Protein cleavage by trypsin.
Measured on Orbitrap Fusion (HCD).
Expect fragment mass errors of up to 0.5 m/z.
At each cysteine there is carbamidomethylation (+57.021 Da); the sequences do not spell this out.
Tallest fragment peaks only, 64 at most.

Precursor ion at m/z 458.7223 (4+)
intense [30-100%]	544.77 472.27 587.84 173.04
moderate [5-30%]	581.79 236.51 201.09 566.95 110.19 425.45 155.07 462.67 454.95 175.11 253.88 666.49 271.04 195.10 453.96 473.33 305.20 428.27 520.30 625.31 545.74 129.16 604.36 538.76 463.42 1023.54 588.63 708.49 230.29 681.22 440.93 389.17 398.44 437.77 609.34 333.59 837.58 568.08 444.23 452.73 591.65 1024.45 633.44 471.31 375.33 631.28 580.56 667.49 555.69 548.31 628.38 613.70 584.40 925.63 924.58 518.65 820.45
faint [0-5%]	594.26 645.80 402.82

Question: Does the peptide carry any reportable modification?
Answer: No reportable modification.

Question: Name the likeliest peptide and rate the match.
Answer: AENRPGPADEEGHPTVR, 0.99

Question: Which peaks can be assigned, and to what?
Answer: 175.11 y1 | 375.33 y3 | 472.27 y4 | 609.34 y5 | 305.20 y5 2+ | 666.49 y6 | 924.58 y8 | 462.67 y8 2+ | 555.69 y10 2+ | 604.36 y11 2+ | 544.77 y15 3+ | 587.84 y16 3+ | 201.09 b2 | 471.31 b4 | 625.31 b6 | 820.45 b16-H2O 2+ | 173.04 a2 | 236.51 b4 2+ or y4 2+ | 454.95 b9 2+ or y13 3+ | 520.30 y9 2+ or b15 3+ | 110.19 imm H | 473.33 y4 M+1 | 667.49 y6 M+1

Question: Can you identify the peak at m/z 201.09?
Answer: Ion b2 is the peak at m/z 201.09: the first 2 residues (AE), charge 1+.

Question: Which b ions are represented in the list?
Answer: b2, b4 and b6.

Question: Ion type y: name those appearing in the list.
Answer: y1, y3, y4, y5, y6, y8, y10, y11, y15 and y16.